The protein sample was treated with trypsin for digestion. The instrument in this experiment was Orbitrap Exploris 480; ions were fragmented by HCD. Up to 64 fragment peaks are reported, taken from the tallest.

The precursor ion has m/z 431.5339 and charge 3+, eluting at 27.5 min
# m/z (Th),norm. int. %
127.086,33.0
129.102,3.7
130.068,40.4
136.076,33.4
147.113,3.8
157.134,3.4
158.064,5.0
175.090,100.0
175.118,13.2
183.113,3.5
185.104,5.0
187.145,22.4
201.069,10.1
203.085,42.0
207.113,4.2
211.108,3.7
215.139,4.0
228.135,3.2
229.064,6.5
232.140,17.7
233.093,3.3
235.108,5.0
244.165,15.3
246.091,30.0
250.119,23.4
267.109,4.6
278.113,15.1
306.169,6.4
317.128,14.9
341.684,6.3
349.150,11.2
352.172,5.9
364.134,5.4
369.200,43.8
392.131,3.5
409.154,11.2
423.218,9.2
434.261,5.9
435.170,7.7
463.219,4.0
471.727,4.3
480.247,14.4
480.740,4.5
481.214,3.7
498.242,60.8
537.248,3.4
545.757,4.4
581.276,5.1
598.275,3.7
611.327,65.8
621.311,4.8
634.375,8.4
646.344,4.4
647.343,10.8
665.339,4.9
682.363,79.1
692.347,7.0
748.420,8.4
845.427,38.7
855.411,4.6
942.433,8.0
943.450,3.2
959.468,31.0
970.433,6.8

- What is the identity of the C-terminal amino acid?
  Arginine, i.e. R.

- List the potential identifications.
  MAMNYAIEHGR (prob. 99%)

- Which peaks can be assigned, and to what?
  a2 175.090, y6 682.363, y5 611.327, y4 498.242, y3 369.200, b2 203.085, y7 845.427, imm. Y 136.076, y8 959.468, MN internal 246.091, NY-CO internal 250.119, y2 232.140, NY internal 278.113, AMN internal 317.128, y1 175.118, MNY internal 409.154, NYA internal 349.150, y7(2+) 423.218, y8-NH3 942.433, y5(2+) 306.169, y6(2+) 341.684, y3-NH3 352.172, y10(2+) 581.276, y3(2+) 185.104, YA internal 235.108, y6-NH3 665.339, EH internal 267.109, y9(2+) 545.757, y8-NH3(2+) 471.727, YA-CO internal 207.113, y4-NH3 481.214, y9-NH3(2+) 537.248

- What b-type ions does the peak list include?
  b2.

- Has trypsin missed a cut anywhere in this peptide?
  Zero missed sites.

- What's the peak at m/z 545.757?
  The identity of the m/z 545.757 peak is y9(2+): the last 9 residues (MNYAIEHGR), charge 2+.